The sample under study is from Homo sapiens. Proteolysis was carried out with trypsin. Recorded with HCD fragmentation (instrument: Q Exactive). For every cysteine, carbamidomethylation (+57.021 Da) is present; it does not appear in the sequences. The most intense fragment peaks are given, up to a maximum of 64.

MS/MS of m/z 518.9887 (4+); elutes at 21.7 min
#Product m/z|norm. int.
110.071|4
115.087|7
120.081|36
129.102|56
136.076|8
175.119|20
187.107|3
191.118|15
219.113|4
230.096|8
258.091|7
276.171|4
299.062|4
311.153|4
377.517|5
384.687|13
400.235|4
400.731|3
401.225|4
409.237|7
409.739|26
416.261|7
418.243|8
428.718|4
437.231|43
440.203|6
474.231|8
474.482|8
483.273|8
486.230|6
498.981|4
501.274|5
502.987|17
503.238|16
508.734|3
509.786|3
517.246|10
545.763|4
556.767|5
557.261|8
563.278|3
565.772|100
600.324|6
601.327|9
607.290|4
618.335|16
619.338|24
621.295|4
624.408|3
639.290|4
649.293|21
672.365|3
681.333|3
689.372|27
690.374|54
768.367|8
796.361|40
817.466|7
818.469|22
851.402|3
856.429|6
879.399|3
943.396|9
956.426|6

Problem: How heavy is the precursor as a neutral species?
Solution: The expression (m/z − 1.00728) × 4 evaluates to 2071.926 Da.

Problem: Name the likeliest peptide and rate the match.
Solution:
1. DVRDYFM[Oxidation]PCPGRGHGHR (prob. 0.99)

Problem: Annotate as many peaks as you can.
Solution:
110.071 Imm-H
120.081 Imm-F
136.076 Imm-Y
175.119 y1
187.107 a2
230.096 int. PC-CO
258.091 int. PC
377.517 y10 3+
428.718 y8-NH3 2+
437.231 y8 2+
486.230 b4
502.987 precursor-CH4SO 4+
503.238 precursor-CH4SO 4+ M+1
508.734 y9-NH3 2+
517.246 y9 2+
557.261 y10-NH3 2+
563.278 y5
565.772 y10 2+
607.290 y11-CH4SO 2+
621.295 a5
639.290 y11 2+
649.293 b5
768.367 a6
796.361 b6
856.429 y8-NH3
879.399 b7-CH4SO
943.396 b7

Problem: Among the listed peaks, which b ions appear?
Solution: b4, b5, b6 and b7.

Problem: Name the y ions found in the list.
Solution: y1, y5, y8, y9, y10 and y11.